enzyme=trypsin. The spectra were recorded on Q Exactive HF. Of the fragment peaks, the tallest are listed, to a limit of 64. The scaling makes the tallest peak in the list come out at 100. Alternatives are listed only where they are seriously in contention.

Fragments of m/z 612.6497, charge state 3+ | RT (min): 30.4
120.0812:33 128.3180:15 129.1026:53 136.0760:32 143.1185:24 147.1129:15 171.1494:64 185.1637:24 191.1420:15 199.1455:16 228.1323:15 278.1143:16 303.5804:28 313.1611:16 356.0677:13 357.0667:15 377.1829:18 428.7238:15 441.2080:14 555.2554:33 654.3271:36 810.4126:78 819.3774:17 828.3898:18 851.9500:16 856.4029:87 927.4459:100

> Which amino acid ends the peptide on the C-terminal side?
K, lysine.

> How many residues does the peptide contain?
16 amino acid residues.

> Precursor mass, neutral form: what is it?
That works out to 1834.927 Da: (m/z − 1.00728) × 3.

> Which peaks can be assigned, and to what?
129.10	y1-H2O
136.08	immonium Y
147.11	y1
171.15	a2
199.15	b2
228.13	AVG internal
441.21	y3
555.26	y4
654.33	y5
810.41	y7
856.40	b7
927.45	b8

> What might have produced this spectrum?
VVNREEEAVGVVNYMK, firm

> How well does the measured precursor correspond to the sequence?
m/z calculated: 612.6489. Resulting error: +1.4 ppm.

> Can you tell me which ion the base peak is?
m/z 927.4459 is identified as b8, representing the first 8 residues (VVNREEEA), charge 1+.

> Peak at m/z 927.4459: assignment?
The signal at m/z 927.4459 is annotated b8: the first 8 residues (VVNREEEA), charge 1+.

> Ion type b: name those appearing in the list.
b2, b7 and b8.